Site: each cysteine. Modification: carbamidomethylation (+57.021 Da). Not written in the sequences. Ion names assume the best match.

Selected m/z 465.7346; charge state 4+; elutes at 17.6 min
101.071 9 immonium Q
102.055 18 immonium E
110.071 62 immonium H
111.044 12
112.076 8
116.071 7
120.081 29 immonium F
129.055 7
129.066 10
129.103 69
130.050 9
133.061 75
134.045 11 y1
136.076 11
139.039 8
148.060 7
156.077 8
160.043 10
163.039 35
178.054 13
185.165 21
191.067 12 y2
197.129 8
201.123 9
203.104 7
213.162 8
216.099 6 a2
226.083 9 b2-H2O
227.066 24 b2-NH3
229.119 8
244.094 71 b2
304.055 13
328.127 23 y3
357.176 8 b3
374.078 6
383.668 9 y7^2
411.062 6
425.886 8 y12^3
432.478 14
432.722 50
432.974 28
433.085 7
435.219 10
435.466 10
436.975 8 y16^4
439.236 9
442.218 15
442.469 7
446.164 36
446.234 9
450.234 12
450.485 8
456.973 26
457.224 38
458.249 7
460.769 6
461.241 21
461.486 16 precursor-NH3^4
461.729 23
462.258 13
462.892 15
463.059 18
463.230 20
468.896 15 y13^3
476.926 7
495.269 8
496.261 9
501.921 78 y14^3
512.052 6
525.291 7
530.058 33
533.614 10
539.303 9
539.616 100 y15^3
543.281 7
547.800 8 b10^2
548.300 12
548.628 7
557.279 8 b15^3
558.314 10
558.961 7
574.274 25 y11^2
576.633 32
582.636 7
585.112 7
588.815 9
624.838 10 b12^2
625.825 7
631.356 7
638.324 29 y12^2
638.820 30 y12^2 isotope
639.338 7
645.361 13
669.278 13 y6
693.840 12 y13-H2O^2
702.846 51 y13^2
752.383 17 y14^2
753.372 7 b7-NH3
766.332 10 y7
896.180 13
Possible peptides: {"DQIVEKGRPAPGFHHGD": 0.99}
Formula: C81H122N26O25
Calculated monoisotopic mass: 1858.9074 Da
Error: +1.0 ppm
Source protein: Far upstream element-binding protein 1 (FUBP1, Q96AE4)
Protein positions: 165-181
Observed mass: 1858.909 Da

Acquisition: Origin (species): Homo sapiens. Human ileum-derived organoids with doxycycline-inducible NEUROG3 were differentiated into enteroendocrine cells to study prohormone processing. CRISPR-Cas9 knockouts of hormone-processing proteases (PCSK1, PCSK2, PCSK1/PCSK2, CPE, CPB1 and others) were compared with parental and wild-type sibling clones by peptidomics of intracellular lysates and stimulated secretomes, in technical triplicates. Recorded for this sample: genotype: CPE knockout. No digest: the peptides were measured without adding a protease. Analysis was carried out on Orbitrap Exploris 480.